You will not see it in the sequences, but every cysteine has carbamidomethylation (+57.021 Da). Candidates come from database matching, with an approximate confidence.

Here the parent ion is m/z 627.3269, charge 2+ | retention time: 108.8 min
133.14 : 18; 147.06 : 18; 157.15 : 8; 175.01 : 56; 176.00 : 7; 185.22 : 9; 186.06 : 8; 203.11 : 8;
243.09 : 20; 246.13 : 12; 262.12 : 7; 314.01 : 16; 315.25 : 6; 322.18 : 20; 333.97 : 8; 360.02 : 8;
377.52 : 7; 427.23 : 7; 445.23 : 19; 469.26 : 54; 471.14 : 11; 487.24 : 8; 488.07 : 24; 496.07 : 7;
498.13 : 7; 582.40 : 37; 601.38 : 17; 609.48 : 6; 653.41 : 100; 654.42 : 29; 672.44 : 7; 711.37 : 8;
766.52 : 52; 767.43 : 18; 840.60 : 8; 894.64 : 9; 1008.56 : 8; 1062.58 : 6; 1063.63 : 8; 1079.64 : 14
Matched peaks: 147.06 -> a1, 157.15 -> y1-H2O, 175.01 -> b1 or y1, 246.13 -> b2, 322.18 -> y2, 360.02 -> b3, 469.26 -> y3, 471.14 -> b4-NH3, 488.07 -> b4, 582.40 -> y4, 601.38 -> b5, 653.41 -> y5, 654.42 -> y5 13C, 672.44 -> b6, 766.52 -> y6, 894.64 -> y7, 1008.56 -> y8, 1079.64 -> y9
Candidates:
- (carb)-MANQIALFFR (good)
Modified residues: carbamylation on the N-terminus
Precursor mass error: +0.5 ppm
Explained intensity: 69%
Observed mass: 1252.639 Da
Residues whose order the peaks leave open: F9-R10

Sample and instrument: The biological source of the sample is Methylorubrum extorquens PA1. Recorded for this sample: strain: PA1; material: bacterial cells. Digestion protease: trypsin. The instrument in this experiment was Orbitrap Fusion; ions were fragmented by HCD. Expect fragment mass errors of up to 0.5 m/z.